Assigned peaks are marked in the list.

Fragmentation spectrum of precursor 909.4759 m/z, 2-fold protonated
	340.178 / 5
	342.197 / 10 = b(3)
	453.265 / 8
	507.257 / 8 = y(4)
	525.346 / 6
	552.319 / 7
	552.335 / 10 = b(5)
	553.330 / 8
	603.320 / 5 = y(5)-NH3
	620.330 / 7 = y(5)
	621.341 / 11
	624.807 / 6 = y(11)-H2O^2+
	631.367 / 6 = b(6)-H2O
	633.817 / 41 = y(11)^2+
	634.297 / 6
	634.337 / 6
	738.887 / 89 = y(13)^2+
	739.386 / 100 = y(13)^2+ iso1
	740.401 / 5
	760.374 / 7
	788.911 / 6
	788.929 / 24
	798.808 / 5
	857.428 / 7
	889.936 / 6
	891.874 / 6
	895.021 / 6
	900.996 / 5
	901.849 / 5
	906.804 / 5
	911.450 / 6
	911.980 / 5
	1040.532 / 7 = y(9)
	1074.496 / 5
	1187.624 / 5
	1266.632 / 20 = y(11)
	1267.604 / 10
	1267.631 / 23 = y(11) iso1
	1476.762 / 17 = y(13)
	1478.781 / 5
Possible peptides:
#1 ELVPLPEYSGIISLC[Carbamidomethyl]K | probable
Modifications: carbamidomethylation on C15; Elemental formula: C83H136N18O25S; Precursor mass error: -15.0 ppm; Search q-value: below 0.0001; Neutral mass: 1816.937 Da; Order not shown by the fragments: E1-V3, P4-L5, P6-E7, Y8-I11, S13-K16

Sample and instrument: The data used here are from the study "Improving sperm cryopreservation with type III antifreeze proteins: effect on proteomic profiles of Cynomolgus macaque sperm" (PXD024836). The study asks how antifreeze protein III (AFP III) protects cynomolgus macaque sperm during cryopreservation. Sperm proteomes of three groups were compared: fresh sperm, sperm frozen-thawed without AFP III, and sperm frozen-thawed with 0.1 µg/ml AFP III. Sample details: organism: Macaca fascicularis; material: sperm. The proteins underwent trypsin digestion. Measurements were performed with timsTOF Pro as the instrument.